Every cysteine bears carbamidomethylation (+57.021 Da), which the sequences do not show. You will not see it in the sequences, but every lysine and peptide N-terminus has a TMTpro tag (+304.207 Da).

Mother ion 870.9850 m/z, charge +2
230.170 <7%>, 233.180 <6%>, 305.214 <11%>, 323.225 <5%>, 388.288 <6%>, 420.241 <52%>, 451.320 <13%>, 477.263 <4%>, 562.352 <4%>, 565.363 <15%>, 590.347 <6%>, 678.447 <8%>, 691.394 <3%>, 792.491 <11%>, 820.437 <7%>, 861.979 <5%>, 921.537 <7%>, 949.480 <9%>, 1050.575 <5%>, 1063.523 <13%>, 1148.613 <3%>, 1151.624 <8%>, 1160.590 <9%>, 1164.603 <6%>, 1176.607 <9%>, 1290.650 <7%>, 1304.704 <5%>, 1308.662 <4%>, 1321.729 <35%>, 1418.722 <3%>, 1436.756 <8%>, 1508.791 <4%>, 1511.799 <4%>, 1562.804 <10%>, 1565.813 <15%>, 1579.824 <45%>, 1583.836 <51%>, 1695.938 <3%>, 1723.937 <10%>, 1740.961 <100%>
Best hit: N[Deamidated]GITEENLNK
Probability: 0.99
PTMs: deamidation on N1; Formula: C62[13C]14H127N15[15N]4O26; Calculated monoisotopic mass: 1739.9551 Da; Cleavages seen: 9 of 9; Protein: Syntaxin-binding protein 1 (Stxbp1, P61765); Taxon: Rattus norvegicus; Residues whose order the peaks leave open: none
Annotated peaks:
- whole tag, 305.214
- b1, 420.241
- y1, 451.320
- b2, 477.263
- a3, 562.352
- y2, 565.363
- b3, 590.347
- y3, 678.447
- b4, 691.394
- y4, 792.491
- b5, 820.437
- precursor-18(2+), 861.979
- y5, 921.537
- b6, 949.480
- y6, 1050.575
- b7, 1063.523
- a8, 1148.613
- y7, 1151.624
- b8, 1176.607
- b9, 1290.650
- y9-17, 1304.704
- y9, 1321.729
- precursor, 1740.961

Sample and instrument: Material from Rattus norvegicus was analysed. Recorded for this sample: material: hippocampus; time: aged (70 weeks old at start); tmt mix: ethanol gavage and water gavage rats; fraction: 15. Protease for the digest: trypsin. What were the spectra measured on? Q Exactive HF.